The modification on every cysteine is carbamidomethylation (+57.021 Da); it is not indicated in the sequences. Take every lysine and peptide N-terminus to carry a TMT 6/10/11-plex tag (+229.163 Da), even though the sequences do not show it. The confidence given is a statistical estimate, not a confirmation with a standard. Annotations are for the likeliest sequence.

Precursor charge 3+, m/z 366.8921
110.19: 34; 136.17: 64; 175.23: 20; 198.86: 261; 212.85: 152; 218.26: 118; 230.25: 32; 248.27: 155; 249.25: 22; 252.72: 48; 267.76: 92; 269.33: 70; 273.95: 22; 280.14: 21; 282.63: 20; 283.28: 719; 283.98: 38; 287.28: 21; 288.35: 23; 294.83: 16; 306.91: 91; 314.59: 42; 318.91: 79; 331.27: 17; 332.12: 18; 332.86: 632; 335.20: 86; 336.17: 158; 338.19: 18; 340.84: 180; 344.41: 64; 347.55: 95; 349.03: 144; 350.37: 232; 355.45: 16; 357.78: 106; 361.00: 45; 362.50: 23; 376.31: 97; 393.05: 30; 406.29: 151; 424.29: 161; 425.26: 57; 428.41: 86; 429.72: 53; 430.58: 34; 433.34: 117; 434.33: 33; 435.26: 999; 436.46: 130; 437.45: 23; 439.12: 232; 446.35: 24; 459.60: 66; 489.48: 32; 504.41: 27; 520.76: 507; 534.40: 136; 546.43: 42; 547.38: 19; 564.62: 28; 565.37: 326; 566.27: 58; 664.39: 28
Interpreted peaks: 175.23 y1; 338.19 y2; 435.26 y3; 218.26 y3++; 534.40 y4; 267.76 y4++; 336.17 y5++; 428.41 b2; 565.37 b3; 283.28 b3++; 664.39 b4; 332.86 b4++; 110.19 Imm-H; 136.17 Imm-Y; 436.46 y3 isotope; 566.27 b3 isotope
Peptide: VVHVPYR
How sure: 0.98
Mods: only the fixed ones | Molecular formula: C49[13C]4H84N13[15N]O11 | Theoretical neutral mass: 1097.6549 Da | Precursor mass error: -0.3 ppm | Intensity explained: 48% | Bonds covered: 5 of 6 | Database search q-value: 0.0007 | From protein: Kinesin-like protein KIF21B (Kif21b, Q9QXL1) | Neutral mass: 1097.654 Da | Order not fixed by the main ion series: V1-V2

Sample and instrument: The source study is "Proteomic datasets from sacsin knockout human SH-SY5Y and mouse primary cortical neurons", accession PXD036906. The sample was taken from Mus musculus. Proteolysis was carried out with trypsin. How were the ions fragmented? By CID. The fragment scans are low resolution (about ±0.5 m/z).